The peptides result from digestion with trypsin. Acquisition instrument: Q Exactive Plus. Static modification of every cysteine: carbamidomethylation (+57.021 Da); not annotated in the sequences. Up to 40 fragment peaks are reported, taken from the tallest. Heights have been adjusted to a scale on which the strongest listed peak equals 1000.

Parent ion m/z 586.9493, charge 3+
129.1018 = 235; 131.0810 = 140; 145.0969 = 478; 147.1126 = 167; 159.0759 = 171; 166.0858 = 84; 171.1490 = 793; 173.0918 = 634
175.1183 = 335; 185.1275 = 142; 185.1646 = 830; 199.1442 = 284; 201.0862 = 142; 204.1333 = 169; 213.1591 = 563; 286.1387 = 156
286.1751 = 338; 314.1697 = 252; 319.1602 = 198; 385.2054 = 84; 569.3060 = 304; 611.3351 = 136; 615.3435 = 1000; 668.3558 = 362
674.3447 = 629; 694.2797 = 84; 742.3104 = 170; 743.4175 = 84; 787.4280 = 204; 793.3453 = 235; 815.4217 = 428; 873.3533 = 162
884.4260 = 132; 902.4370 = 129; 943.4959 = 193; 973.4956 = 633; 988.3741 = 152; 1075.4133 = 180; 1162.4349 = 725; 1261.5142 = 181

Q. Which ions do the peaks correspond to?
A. 147.1126 y1 +K; 204.1333 y2 +G; 131.0810 y3++ +G; 742.3104 y7; 873.3533 y8 +M; 988.3741 y9 +D; 1075.4133 y10 +S; 1162.4349 y11 +S; 1261.5142 y12 +V; 173.0918 b2 +TA; 286.1751 b3 +I; 129.1018 y1-H2O; 145.0969 a2

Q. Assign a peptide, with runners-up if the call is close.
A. TAIVLVSSDMNDHDGGK, probability 99%